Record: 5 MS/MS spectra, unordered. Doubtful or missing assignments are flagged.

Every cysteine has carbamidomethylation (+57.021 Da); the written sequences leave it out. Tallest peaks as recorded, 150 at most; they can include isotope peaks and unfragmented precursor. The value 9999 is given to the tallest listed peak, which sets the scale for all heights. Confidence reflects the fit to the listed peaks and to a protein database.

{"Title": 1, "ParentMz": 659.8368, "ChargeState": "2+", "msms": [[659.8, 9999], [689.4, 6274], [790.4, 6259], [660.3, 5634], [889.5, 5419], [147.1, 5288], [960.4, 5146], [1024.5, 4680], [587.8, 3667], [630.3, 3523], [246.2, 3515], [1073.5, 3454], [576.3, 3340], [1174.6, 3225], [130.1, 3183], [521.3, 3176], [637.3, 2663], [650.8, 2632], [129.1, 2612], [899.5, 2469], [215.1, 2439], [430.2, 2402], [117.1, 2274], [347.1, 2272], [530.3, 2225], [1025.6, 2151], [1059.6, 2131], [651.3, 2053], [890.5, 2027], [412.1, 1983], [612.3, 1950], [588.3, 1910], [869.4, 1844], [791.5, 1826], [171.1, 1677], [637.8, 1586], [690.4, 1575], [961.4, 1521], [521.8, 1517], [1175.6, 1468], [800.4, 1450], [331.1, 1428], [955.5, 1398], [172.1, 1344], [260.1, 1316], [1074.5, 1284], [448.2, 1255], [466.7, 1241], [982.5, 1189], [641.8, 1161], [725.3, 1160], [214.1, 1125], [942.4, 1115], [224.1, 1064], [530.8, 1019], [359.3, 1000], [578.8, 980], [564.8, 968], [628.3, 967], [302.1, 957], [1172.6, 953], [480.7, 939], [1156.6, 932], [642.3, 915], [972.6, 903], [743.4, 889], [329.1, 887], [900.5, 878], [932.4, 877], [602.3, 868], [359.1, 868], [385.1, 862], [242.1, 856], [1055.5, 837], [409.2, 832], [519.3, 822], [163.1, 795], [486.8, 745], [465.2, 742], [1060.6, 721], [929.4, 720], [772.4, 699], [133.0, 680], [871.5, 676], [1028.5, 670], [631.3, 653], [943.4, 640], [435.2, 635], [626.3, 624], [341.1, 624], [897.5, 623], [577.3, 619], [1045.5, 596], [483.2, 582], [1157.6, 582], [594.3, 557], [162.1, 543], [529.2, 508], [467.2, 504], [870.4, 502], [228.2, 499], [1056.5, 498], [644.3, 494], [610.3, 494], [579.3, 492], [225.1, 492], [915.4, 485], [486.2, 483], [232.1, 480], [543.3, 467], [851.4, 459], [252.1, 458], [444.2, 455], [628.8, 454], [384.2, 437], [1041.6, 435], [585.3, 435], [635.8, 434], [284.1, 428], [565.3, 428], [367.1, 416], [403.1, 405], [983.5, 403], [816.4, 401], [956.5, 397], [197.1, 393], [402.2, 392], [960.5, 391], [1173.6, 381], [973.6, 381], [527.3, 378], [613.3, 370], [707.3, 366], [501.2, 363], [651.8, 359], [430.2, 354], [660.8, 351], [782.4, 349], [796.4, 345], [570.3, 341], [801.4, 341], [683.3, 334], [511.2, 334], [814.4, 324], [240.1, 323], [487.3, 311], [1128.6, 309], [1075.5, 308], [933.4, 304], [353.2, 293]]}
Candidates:
  FESS(ph)VLKTTVK: 80%
  FES(ph)SVLKTTVK: 15%
Too few site-determining ions to place the modification firmly.
Annotation under the best match:
- 129.1: y1-18
- 147.1: y1
- 228.2: y2-18
- 246.2: y2
- 347.1: y3
- 430.2: y4-18
- 448.2: y4
- 521.8: y9^2+
- 576.3: y5
- 577.3: y5 isotope
- 630.3: b5
- 631.3: b5 isotope
- 650.8: precursor-18^2+
- 689.4: y6
- 690.4: y6 isotope
- 725.3: b6-18
- 743.4: b6
- 871.5: b7
- 955.5: y8
- 956.5: y8 isotope
- 972.6: b8
- 973.6: b8 isotope
- 1055.5: b9-18
- 1073.5: b9
- 1172.6: b10
- 1173.6: b10 isotope

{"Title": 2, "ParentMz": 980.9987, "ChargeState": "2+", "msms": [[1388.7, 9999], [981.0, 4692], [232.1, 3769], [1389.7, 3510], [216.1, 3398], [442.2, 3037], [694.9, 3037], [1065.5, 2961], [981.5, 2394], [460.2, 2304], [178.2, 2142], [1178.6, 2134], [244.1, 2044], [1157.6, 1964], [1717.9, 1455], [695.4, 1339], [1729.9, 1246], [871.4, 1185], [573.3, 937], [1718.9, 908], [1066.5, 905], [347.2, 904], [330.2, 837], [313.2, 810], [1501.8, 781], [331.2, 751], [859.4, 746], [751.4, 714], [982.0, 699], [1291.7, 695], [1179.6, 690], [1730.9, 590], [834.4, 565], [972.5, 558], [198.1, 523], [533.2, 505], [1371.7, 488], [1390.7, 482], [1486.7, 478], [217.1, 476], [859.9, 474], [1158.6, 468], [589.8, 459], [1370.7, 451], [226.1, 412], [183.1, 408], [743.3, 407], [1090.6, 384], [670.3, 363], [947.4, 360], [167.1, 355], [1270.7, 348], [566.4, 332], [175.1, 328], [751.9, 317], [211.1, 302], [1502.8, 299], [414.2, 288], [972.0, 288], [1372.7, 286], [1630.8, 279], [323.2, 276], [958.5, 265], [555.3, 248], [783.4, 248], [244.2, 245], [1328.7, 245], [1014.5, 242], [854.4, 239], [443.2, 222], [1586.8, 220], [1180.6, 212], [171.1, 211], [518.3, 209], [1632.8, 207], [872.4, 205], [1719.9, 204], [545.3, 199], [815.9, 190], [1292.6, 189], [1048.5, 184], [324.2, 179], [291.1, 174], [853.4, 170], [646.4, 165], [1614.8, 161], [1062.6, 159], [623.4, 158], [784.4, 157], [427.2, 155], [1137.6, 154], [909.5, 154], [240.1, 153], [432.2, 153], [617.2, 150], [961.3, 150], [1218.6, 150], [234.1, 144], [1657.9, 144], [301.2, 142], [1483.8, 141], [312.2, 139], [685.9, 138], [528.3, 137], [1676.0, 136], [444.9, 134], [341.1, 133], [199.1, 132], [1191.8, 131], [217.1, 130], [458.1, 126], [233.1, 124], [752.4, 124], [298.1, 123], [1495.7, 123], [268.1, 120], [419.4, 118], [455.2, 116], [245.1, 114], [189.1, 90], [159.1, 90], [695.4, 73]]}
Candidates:
  FIAKIPIIST(ph)S(ph)N(deam)INIR: 70%
  FIAKIPIIS(ph)TS(ph)N(deam)INIR: 20%
  FIAKIPIIS(ph)TS(ph)NIN(deam)IR: 5%
  FIAKIPIIS(ph)T(ph)SN(deam)INIR: 5%
Too few site-determining ions to place the modification firmly.
Annotation under the best match:
- 175.1: y1
- 244.2: b2-17
- 460.2: b4
- 533.2: y8^2+
- 573.3: b5
- 589.8: y9^2+
- 694.9: y11^2+
- 751.4: y12^2+
- 1065.5: y8
- 1066.5: y8 isotope
- 1178.6: y9
- 1179.6: y9 isotope
- 1291.7: y10
- 1292.6: y10 isotope
- 1370.7: y11-18
- 1371.7: y11-17
- 1372.7: y11-17 isotope
- 1388.7: y11
- 1389.7: y11 isotope
- 1501.8: y12
- 1502.8: y12 isotope

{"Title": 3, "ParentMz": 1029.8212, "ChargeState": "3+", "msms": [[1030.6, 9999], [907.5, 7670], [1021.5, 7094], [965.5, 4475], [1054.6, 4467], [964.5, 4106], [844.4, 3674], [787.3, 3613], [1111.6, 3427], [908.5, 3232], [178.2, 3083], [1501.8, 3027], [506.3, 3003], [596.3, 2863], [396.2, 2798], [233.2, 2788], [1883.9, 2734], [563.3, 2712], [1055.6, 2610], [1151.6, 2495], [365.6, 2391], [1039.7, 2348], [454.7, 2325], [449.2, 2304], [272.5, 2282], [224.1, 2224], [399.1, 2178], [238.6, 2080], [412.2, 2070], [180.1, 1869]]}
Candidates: unknown

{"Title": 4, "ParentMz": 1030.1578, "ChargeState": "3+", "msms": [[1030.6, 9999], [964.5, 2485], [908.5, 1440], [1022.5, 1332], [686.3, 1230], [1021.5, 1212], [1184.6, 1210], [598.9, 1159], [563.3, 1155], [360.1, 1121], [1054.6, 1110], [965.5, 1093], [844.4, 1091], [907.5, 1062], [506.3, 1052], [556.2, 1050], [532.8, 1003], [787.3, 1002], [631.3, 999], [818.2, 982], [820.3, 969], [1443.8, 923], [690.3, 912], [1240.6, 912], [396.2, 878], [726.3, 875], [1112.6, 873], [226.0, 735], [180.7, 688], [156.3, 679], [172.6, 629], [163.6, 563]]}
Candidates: no peptide assigned

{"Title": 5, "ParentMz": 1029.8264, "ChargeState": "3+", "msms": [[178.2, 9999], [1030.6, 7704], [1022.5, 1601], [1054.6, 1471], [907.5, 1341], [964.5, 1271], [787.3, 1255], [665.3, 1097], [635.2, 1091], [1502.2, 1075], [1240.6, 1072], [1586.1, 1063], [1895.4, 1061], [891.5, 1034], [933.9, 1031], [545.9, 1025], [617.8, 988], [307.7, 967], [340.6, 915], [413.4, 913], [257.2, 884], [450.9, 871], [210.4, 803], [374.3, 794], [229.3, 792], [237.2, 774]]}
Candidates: unknown

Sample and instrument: Species: Plasmodium berghei anka. The study examines the role of the SKP1/Cullin1/FBXO1 E3 ubiquitin ligase complex across Plasmodium berghei development. These runs are anti-HA co-immunoprecipitations of HA-tagged complex components (for example RBX1, SKP1, FBXO1, FBXL2, CDPK1) from purified gametocytes or ookinetes, compared with untagged wild-type controls, to identify interacting proteins. Formaldehyde-fixed parasites lysed in RIPA, anti-HA magnetic bead immunoprecipitation, on-bead urea reduction/alkylation and trypsin digestion, C18 desalting; nanoLC-ESI-MS/MS DDA on Q Exactive Plus or Orbitrap Fusion Lumos, 90 min C18 gradient. Low-resolution MS/MS; allow 0.5 m/z on fragment masses.